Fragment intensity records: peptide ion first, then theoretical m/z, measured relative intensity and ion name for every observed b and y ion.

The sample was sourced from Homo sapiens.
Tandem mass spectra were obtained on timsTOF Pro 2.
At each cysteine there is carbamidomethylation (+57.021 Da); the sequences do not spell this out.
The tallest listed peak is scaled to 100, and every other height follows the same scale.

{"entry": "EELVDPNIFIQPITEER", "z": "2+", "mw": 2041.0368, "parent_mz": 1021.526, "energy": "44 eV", "ms2": [[259.092,46,"b(2)"],[372.177,100,"b(3)"],[534.252,61,"y(4)"],[744.389,81,"y(6)"],[910.452,32,"b(8)"],[1456.779,14,"y(12)"]]}

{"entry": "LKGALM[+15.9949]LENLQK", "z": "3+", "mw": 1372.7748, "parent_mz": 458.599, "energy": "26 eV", "ms2": [[372.716,33,"y(6)^2"],[388.255,63,"y(3)"],[446.234,67,"y(7)^2"],[483.329,63,"b(5)"],[493.771,62,"b(9)^2"],[502.298,85,"y(4)"],[630.364,58,"b(6)"],[630.853,30,"y(11)^2"],[631.341,100,"y(5)"],[743.448,46,"b(7)"],[744.425,95,"y(6)"],[891.460,57,"y(7)"]]}

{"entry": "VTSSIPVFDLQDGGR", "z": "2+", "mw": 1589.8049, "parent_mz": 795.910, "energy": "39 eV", "ms2": [[288.155,12,"b(3)"],[289.162,23,"y(3)"],[375.187,32,"b(4)"],[404.189,37,"y(4)"],[488.271,36,"b(5)"],[645.331,23,"y(6)"],[684.393,19,"b(7)"],[760.358,21,"y(7)"],[907.427,20,"y(8)"],[1006.495,24,"y(9)"],[1103.548,100,"y(10)"],[1216.632,13,"y(11)"],[1302.658,9,"b(12)"],[1390.696,24,"y(13)"]]}

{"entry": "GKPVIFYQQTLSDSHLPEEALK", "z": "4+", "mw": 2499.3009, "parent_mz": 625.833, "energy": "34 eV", "ms2": [[283.176,29,"b(3)"],[382.245,49,"b(4)"],[460.277,70,"y(4)"],[495.329,82,"b(5)"],[512.277,36,"y(9)^2"],[569.791,36,"y(10)^2"],[589.319,46,"y(5)"],[613.307,67,"y(11)^2"],[642.397,34,"b(6)"],[686.372,100,"y(6)"],[720.372,14,"y(13)^2"],[784.402,52,"y(14)^2"],[799.456,40,"y(7)"],[805.461,39,"b(7)"],[848.431,31,"y(15)^2"],[929.963,41,"y(16)^2"],[933.519,27,"b(8)"],[936.515,24,"y(8)"],[1023.547,21,"y(9)"],[1061.578,6,"b(9)"],[1138.574,39,"y(10)"],[1338.690,19,"y(12)"]]}

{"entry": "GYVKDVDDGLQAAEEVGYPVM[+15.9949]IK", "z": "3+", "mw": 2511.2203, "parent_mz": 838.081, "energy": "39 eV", "ms2": [[260.197,38,"y(2)"],[282.145,44,"b(5)^2"],[320.160,100,"b(3)"],[407.232,37,"y(3)"],[506.301,39,"y(4)"],[563.282,44,"b(5)"],[595.788,48,"b(11)^2"],[603.353,54,"y(5)"],[631.307,40,"b(12)^2"],[662.351,42,"b(6)"],[666.825,58,"b(13)^2"],[725.866,39,"y(13)^2"],[731.346,40,"b(14)^2"],[766.417,49,"y(6)"],[777.378,26,"b(7)"],[823.438,50,"y(7)"],[845.402,25,"b(16)^2"],[873.913,34,"b(17)^2"],[892.405,32,"b(8)"],[922.507,46,"y(8)"],[949.426,60,"b(9)"],[1051.549,17,"y(9)"],[1062.510,23,"b(10)"],[1097.041,32,"y(20)^2"],[1180.592,15,"y(10)"],[1190.569,24,"b(11)"],[1251.629,19,"y(11)"],[1261.606,11,"b(12)"],[1461.686,32,"b(14)"]]}

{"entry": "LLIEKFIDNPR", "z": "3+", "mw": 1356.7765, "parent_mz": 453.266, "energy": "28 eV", "ms2": [[386.215,50,"y(3)"],[445.248,20,"y(7)^2"],[501.242,51,"y(4)"],[509.769,72,"y(8)^2"],[543.813,25,"b(9)^2"],[566.311,86,"y(9)^2"],[614.326,79,"y(5)"],[622.854,50,"y(10)^2"],[761.394,70,"y(6)"],[889.489,91,"y(7)"],[1018.532,100,"y(8)"]]}

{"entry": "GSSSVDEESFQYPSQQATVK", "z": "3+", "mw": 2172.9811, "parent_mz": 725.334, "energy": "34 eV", "ms2": [[418.266,30,"y(4)"],[429.738,59,"y(8)^2"],[511.269,39,"y(9)^2"],[533.220,27,"b(6)"],[546.325,27,"y(5)"],[575.299,28,"y(10)^2"],[674.383,24,"y(6)"],[761.415,25,"y(7)"],[791.305,24,"b(8)"],[858.468,100,"y(8)"],[878.337,12,"b(9)"],[878.905,20,"y(15)^2"],[1021.531,24,"y(9)"],[1025.406,21,"b(10)"],[1153.464,24,"b(11)"]]}

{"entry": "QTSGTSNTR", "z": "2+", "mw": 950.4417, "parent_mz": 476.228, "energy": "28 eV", "ms2": [[276.167,92,"y(2)"],[477.242,73,"y(4)"],[578.289,87,"y(5)"],[635.311,63,"y(6)"],[722.343,100,"y(7)"],[823.390,61,"y(8)"]]}

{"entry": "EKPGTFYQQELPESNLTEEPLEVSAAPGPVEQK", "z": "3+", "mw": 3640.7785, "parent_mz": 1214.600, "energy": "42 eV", "ms2": [[657.357,17,"y(6)"],[711.385,78,"y(14)^2"],[754.409,68,"y(7)"],[825.446,100,"y(8)"],[896.484,57,"y(9)"],[951.457,76,"b(8)"],[983.516,89,"y(10)"],[1111.018,77,"b(19)^2"],[1161.079,52,"y(22)^2"],[1211.627,97,"y(12)"],[1346.172,50,"y(25)^2"],[1421.763,72,"y(14)"]]}